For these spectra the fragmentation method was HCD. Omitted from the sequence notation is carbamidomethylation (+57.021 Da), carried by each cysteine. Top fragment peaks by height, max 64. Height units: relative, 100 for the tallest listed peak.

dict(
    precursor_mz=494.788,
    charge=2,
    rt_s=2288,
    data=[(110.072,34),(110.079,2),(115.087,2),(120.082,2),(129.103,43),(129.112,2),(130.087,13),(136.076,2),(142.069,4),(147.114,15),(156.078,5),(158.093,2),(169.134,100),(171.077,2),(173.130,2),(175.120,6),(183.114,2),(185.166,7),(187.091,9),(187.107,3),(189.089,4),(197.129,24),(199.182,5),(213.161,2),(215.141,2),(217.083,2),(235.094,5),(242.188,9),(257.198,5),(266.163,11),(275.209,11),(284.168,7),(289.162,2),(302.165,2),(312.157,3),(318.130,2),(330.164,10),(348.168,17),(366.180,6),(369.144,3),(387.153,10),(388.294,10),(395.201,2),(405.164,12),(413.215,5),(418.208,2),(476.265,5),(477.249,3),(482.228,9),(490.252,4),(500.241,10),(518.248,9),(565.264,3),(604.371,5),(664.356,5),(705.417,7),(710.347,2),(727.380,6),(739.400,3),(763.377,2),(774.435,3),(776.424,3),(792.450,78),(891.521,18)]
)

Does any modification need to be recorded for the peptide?
No modifications to list.

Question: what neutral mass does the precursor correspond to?
The value is 987.561 Da, the product of (m/z − 1.00728) and 2.

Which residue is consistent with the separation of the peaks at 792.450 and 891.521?
With a residue mass of 99.068, valine (V) matches the gap of 99.071.

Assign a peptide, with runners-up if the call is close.
  PVSTSELKK, probability 99%

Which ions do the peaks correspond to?
129.10 [y1-18] | 130.09 [y1-17] | 147.11 [y1] | 169.13 [a2] | 171.08 [ST-18 internal] | 187.11 [VS internal] | 189.09 [ST internal] | 197.13 [b2] | 217.08 [SE internal] | 242.19 [LK internal] | 257.20 [y2-18] | 275.21 [y2] | 318.13 [TSE internal] | 388.29 [y3] | 405.16 [STSE internal] | 604.37 [y5] | 705.42 [y6] | 774.44 [y7-18] | 792.45 [y7] | 891.52 [y8]

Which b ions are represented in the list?
b2.

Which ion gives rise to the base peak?
m/z 169.134 represents a2, namely the first 2 residues (PV), charge 1+, minus CO.

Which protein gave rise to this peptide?
Tyrosine-protein kinase BTK (BTK, Q06187), residues 210 to 218.